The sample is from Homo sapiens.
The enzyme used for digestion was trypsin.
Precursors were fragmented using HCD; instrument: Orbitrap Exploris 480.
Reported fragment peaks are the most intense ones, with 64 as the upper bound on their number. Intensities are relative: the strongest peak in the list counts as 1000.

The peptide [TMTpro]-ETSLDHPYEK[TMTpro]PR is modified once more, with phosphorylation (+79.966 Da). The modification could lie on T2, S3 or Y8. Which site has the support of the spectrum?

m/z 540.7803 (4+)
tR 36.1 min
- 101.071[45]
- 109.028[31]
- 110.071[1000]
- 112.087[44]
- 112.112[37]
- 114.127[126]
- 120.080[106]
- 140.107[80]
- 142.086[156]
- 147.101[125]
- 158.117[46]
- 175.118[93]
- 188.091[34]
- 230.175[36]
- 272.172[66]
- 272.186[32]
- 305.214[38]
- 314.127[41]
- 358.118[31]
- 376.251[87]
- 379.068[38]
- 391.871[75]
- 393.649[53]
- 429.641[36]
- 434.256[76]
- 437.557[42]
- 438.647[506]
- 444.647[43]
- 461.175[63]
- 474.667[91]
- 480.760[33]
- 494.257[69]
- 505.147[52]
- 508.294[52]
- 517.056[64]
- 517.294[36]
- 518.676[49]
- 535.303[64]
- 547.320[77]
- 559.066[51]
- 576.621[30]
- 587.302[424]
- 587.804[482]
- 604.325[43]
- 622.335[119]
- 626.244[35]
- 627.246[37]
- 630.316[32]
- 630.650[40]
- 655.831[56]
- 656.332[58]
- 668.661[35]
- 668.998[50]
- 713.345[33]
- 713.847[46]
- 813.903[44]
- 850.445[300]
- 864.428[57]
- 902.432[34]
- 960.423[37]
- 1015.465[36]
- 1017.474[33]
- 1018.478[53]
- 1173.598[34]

The site is Y8, that is, [TMTpro]-ETSLDHPY[Phospho]EK[TMTpro]PR. Y8 fits y6^2 at 587.302, b3 at 622.335 and b5 at 850.445; the alternative, S3, fails to. The observation of y6^2 at 587.302, b3 at 622.335 and b5 at 850.445 is consistent with Y8 and inconsistent with T2.

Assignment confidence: 99%
Explained peaks:
| m/z | ion |
|---|---|
| 110.071 | immonium H |
| 112.087 | immonium R-NH3 |
| 175.118 | y1 |
| 272.172 | y2 |
| 305.214 | whole tag |
| 391.871 | y6^3 |
| 434.256 | b1 |
| 437.557 | y7^3 |
| 494.257 | b6^2 |
| 517.294 | b2-H2O |
| 535.303 | b2 |
| 587.302 | y6^2 |
| 587.804 | y6^2+i |
| 604.325 | b3-H2O |
| 622.335 | b3 |
| 630.316 | b10^3 |
| 630.650 | b10^3+i |
| 655.831 | y7^2 |
| 656.332 | y7^2+i |
| 713.345 | y8^2 |
| 713.847 | y8^2+i |
| 850.445 | b5 |
| 902.432 | int PY[Phospho]EK[TMTpro] |
| 1173.598 | y6 |